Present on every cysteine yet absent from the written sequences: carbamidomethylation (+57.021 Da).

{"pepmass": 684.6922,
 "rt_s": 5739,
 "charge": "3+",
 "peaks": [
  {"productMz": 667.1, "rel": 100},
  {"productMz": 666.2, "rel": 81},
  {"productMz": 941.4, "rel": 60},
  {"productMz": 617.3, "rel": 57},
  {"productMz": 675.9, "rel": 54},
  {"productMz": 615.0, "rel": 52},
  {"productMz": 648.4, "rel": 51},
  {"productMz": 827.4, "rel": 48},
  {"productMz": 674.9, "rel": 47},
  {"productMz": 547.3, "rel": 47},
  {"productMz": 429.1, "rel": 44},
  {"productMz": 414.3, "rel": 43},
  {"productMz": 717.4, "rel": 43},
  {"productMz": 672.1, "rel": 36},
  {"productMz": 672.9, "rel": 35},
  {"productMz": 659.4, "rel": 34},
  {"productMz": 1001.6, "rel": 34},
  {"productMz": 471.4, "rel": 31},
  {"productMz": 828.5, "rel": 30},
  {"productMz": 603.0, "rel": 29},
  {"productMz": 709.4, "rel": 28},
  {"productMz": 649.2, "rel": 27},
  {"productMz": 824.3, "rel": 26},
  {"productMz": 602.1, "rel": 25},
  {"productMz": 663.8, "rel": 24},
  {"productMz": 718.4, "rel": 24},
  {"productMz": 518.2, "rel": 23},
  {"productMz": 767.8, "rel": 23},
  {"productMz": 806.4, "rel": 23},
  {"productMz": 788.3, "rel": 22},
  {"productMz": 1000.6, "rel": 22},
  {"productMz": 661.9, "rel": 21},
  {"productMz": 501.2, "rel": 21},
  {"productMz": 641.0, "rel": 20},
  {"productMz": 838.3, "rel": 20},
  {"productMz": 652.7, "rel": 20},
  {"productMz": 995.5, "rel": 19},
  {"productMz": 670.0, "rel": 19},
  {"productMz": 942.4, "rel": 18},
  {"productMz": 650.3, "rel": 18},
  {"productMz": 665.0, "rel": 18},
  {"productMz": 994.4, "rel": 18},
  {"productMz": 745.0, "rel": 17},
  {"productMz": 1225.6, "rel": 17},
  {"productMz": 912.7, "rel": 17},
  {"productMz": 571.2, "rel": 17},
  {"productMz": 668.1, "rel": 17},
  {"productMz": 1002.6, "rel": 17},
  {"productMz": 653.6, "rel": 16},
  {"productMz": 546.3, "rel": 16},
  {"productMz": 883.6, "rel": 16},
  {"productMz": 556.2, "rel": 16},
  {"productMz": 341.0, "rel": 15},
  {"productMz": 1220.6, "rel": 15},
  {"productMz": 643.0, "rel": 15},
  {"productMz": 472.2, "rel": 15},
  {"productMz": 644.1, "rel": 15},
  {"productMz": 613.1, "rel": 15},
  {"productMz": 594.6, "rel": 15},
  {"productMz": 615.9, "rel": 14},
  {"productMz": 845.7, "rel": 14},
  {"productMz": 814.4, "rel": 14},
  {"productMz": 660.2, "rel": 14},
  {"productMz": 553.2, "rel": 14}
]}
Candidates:
* IDFTSIFSTVNPIVEDVR: 99%
Mods: none; Bonds covered: 10 of 17; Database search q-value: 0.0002; Observed mass: 2051.055 Da; Order not fixed by the main ion series: I1-D2, F3-T4, I6-F7, T9-V10, E15-R18
What each peak is: 414.3 -> y7++, 471.4 -> y8++, 501.2 -> y4-NH3, 518.2 -> y4, 546.3 -> b5-H2O, 547.3 -> b10-H2O++, 556.2 -> b10++, 571.2 -> y10++, 615.0 -> y11++, 617.3 -> y5, 659.4 -> b6-H2O, 660.2 -> b6-H2O isotope, 661.9 -> b12++, 709.4 -> b13-H2O++, 745.0 -> y13++, 767.8 -> b14++, 788.3 -> y14++, 806.4 -> b7-H2O, 824.3 -> b7, 827.4 -> y7, 828.5 -> y7 isotope, 912.7 -> y16++, 941.4 -> y8, 942.4 -> y8 isotope, 994.4 -> b9-H2O, 1225.6 -> b11

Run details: Protein digestion was performed with trypsin. Fragmentation mode: CID. MS2 resolution: low (0.5 m/z tolerance).